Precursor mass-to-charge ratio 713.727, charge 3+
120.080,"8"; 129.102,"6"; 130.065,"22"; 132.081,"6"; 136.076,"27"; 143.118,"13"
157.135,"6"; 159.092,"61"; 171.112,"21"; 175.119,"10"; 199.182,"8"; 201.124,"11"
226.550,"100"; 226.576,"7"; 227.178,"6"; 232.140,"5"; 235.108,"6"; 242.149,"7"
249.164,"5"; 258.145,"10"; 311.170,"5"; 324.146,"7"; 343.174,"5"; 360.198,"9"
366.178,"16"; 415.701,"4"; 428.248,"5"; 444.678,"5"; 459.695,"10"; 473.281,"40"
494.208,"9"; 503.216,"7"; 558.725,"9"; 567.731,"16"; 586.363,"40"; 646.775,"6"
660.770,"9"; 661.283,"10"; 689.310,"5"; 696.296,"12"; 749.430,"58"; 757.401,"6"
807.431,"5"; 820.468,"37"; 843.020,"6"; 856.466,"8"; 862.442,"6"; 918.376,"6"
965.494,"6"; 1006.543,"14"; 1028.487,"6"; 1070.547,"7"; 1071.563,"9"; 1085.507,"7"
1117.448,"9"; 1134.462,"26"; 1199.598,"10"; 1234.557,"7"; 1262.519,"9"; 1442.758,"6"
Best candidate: VAVSAVVASTALHASILADSEK
Confidence: 0.90
Elemental formula: C93H159N25O32
Monoisotopic mass: 2138.1583 Da
Share of listed intensity explained: 11%
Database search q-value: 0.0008
Source protein: DAGKc domain-containing protein (FOMPIDRAFT_1119427, S8EF27)
Residues: 166-187
Measured neutral mass: 2138.159 Da
Residues whose order the peaks leave open: V1-A2, V3-A5, S9-L12, H13-A14, S15-K22
Peak identities:
862.442,y8
1070.547,y10
1442.758,y14
757.401,y15(2+)
856.466,y17(2+)
171.112,b2
428.248,b5
129.102,y1-H2O
258.145,y2-H2O
143.118,a2
Another precursor seems to contribute: DLHWHNDSEWAYILQGR, charge 3, m/z 714.00; its peaks: y1 175.119, y2 232.140, y3 360.198, b3 366.178, y4 473.281, y5 586.363, b5 689.310, y6 749.430, y7 820.468, y8 1006.543, b9 1134.462

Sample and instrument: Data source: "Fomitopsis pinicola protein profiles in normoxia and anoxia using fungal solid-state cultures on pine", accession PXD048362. Sample from Fomitopsis pinicola. Digestion was done with trypsin. Acquisition was done on Orbitrap Exploris 480.